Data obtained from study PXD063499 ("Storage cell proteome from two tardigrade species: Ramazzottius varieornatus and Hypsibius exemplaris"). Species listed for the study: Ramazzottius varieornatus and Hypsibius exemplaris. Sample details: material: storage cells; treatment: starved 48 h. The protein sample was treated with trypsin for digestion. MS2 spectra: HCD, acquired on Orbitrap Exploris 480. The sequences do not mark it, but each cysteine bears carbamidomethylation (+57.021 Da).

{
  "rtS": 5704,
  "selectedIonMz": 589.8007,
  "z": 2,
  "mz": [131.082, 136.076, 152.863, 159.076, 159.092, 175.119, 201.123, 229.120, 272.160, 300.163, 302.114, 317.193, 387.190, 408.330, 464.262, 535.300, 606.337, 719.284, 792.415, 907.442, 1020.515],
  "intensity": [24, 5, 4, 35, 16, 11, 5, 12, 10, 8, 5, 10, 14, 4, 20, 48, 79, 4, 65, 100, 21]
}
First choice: SAIDWAAFAAR (prob. 0.99)
Mods: none
Mass error: -1.0 ppm
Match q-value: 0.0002
Protein: ATP synthase subunit d, mitochondrial (RvY_18501-1, A0A1D1W7I6)
Residues the ladder does not order: S1-A2
Ion assignments: 131.08 a2, 159.08 b2, 159.09 imm W, 175.12 y1, 201.12 int(ID-CO), 229.12 int(ID), 272.16 b3, 302.11 int(DW), 317.19 y3, 387.19 b4, 464.26 y4, 535.30 y5, 606.34 y6, 792.42 y7, 907.44 y8